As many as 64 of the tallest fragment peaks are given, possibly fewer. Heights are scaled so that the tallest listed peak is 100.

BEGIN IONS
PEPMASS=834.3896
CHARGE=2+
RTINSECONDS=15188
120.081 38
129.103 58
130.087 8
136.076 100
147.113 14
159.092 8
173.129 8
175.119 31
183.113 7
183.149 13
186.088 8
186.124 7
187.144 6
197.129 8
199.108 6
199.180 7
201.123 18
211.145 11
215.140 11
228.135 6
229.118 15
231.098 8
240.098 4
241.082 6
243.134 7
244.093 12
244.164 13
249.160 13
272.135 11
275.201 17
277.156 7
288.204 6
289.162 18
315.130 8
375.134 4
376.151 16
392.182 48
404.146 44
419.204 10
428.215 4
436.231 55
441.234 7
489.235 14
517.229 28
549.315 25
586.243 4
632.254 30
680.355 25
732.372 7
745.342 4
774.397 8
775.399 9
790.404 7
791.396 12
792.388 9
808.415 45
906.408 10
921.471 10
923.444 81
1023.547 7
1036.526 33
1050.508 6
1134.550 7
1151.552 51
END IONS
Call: [Gln->pyro-Glu]-QEYLDIDQMIFNR
Assignment confidence: high, 99%
Mods: cyclisation to pyroglutamate on the N-terminus
Elemental formula: C74H110N18O24S
Mass error: -0.9 ppm
Intensity explained: 71%
Bonds covered: 11 of 12
Protein match: Amine oxidase [copper-containing] 3 (AOC3, Q16853)
Location: 174-186
Observed mass: 1666.765 Da
Residues whose order the peaks leave open: Q1-E2
Matched peaks:
mz,ion
120.081,immonium F
136.076,immonium Y
175.119,y1
201.123,int. LD-CO
229.118,int. LD
241.082,b2
244.093,int. DQ
249.160,int. YL-CO
272.135,y2-NH3
277.156,int. YL
289.162,y2
375.134,int. DQM
376.151,a3
392.182,int. YLD
404.146,b3
419.204,y3-NH3
436.231,y3
489.235,a4
517.229,b4
549.315,y4
632.254,b5
680.355,y5
745.342,b6
791.396,y6-NH3
808.415,y6
906.408,y7-NH3
923.444,y7
1036.526,y8
1151.552,y9

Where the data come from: The sample was prepared from Homo sapiens. Experimental condition: material: colon mucosa biopsy (sigmoid); clinical group: ulcerative colitis (non-inflamed tissue); method: nanoLC C18, Q Exactive Plus, positive DDA, label-free. Method used for fragmentation: HCD.